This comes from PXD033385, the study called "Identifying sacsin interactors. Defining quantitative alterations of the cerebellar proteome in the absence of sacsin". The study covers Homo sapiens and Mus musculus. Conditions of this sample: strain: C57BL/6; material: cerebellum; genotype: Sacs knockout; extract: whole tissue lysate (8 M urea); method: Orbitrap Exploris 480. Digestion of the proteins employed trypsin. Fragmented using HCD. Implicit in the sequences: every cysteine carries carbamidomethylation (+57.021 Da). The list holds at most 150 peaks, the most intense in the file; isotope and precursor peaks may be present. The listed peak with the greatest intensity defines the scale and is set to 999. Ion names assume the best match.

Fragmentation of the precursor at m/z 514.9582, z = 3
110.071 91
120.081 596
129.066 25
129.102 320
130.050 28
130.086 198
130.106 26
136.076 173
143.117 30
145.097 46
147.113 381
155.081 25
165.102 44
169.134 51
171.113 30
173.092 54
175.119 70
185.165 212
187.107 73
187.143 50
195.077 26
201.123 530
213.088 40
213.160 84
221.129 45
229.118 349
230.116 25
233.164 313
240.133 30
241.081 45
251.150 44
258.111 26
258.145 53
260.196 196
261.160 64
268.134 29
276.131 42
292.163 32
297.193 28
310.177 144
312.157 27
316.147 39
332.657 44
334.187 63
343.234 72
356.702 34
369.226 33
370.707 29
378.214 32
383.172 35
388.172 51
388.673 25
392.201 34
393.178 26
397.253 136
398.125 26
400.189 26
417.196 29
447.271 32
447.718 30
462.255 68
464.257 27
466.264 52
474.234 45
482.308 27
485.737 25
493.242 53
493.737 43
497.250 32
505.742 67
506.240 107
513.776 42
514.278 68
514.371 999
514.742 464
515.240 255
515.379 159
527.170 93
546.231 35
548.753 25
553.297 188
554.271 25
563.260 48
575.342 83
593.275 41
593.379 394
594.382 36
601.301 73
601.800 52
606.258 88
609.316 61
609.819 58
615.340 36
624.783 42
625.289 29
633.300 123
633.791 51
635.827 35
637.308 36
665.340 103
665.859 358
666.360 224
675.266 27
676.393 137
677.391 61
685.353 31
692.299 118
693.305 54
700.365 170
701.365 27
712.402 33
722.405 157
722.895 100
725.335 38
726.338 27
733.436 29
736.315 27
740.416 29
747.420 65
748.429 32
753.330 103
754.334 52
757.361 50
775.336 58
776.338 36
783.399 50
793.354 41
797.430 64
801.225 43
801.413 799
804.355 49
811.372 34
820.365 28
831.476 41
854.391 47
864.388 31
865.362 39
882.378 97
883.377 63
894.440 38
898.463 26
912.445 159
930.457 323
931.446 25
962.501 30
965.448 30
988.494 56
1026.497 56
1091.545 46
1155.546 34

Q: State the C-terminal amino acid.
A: Residue: lysine (K).

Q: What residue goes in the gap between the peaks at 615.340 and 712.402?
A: The residue matching the gap of 97.062 is proline (P), residue mass 97.053.

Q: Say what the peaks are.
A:
  147.113 y1+
  343.234 y3+
  615.340 y7+
  712.402 y8+
  356.702 y8++
  898.463 y10+
  609.316 y12++
  665.859 y13++
  722.405 y14++
  213.160 b2+
  831.476 b7+
  129.102 y1-H2O+
  130.086 y1-NH3+
  185.165 a2+
  136.076 imm(Y)
  130.106 y1-H2O+ M+1
  609.819 y12++ M+1
  666.360 y13++ M+1

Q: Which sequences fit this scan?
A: VLLYRGEPGAGSPVK (near certain, 99%)

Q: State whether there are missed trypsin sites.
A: 1 (after R5).

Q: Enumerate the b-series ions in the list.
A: b2 and b7.

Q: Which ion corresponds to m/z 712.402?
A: At m/z 712.402 the ion is y8+, which denotes the last 8 residues (PGAGSPVK), charge 1+.

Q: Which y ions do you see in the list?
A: y1, y3, y7, y8, y10, y12, y13 and y14.